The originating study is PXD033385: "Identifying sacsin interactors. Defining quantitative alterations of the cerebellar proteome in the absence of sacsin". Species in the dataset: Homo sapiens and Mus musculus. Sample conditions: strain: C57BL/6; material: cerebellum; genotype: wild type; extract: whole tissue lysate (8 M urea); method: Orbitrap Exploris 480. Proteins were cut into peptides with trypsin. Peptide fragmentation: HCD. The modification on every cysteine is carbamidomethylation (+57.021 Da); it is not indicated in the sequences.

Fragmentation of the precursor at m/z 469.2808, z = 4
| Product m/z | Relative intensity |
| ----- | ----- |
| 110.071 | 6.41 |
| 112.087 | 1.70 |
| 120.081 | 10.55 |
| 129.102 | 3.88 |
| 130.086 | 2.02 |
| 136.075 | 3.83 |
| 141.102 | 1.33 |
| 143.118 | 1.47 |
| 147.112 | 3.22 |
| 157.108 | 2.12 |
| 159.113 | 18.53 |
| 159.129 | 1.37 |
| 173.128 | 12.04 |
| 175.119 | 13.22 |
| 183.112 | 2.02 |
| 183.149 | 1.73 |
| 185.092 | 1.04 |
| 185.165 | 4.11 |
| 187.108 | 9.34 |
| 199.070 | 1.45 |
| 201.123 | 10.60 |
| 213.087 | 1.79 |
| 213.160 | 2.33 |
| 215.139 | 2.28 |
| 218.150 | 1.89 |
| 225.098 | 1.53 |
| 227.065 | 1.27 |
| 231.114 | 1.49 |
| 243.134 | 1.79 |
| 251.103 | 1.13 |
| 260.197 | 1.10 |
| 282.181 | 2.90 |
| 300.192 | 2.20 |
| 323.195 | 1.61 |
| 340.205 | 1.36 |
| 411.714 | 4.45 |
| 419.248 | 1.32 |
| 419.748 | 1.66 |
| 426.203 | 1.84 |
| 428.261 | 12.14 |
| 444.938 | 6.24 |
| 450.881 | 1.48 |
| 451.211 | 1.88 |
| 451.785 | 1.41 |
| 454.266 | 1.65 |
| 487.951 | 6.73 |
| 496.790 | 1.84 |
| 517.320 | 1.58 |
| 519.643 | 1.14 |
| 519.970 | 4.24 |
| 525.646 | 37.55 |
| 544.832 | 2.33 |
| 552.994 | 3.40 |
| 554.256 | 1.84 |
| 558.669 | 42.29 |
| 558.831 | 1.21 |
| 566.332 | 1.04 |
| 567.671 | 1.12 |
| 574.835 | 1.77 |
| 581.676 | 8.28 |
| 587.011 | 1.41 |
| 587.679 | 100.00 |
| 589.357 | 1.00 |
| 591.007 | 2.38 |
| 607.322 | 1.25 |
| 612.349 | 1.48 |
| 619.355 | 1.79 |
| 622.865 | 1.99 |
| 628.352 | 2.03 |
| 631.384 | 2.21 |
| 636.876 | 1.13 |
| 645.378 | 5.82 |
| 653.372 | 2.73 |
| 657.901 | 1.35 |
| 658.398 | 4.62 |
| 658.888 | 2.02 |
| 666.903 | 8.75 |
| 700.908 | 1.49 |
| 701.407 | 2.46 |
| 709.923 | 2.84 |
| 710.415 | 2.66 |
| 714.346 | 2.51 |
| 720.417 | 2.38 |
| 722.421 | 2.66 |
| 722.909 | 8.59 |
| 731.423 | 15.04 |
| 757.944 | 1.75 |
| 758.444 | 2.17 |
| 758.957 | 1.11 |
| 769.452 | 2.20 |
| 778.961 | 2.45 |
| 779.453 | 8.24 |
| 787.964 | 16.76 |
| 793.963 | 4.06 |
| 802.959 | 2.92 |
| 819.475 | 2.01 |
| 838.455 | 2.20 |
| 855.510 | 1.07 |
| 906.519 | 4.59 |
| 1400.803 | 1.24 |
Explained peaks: 175.12 [y1 +R], 517.32 [y4 +VSR], 645.38 [y5 +Q], 323.20 [y5++], 855.51 [y7 +PI], 428.26 [y7++], 496.79 [y8++ +H], 631.38 [y10++ +LR], 666.90 [y11++ +A], 444.94 [y11+++], 731.42 [y12++ +E], 487.95 [y12+++], 787.96 [y13++ +L], 525.65 [y13+++], 558.67 [y14+++ +V], 587.68 [y15+++ +S], 201.12 [b2 +IS], 300.19 [b3 +V], 558.83 [b10++], 157.11 [y1-H2O], 628.35 [y5-NH3], 419.75 [y7-NH3++], 566.33 [y9-NH3++], 622.87 [y10-NH3++], 657.90 [y11-H2O++], 722.42 [y12-H2O++], 722.91 [y12-NH3++], 778.96 [y13-H2O++], 779.45 [y13-NH3++], 183.11 [b2-H2O], 282.18 [b3-H2O], 720.42 [b13-NH3++], 173.13 [a2], 159.11 [internal SV-CO], 185.17 [internal VL-CO], 187.11 [internal SV], 213.16 [internal VL], 215.14 [internal LE-CO], 243.13 [internal LE], 110.07 [imm H], 112.09 [imm R-NH3]
Putative peptide: ISVLEALRHPIQVSRR
Reliability: 0.99
Modified residues: none
Elemental formula: C82H144N28O22
Theoretical neutral mass: 1873.1010 Da
Share of listed intensity explained: 74%
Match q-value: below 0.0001
Protein match: ATPase family AAA domain-containing protein 3A (Atad3a, Q925I1)
Taxon: Mus musculus
Measured neutral mass: 1873.094 Da
Order not fixed by the main ion series: L7-R8, V13-R15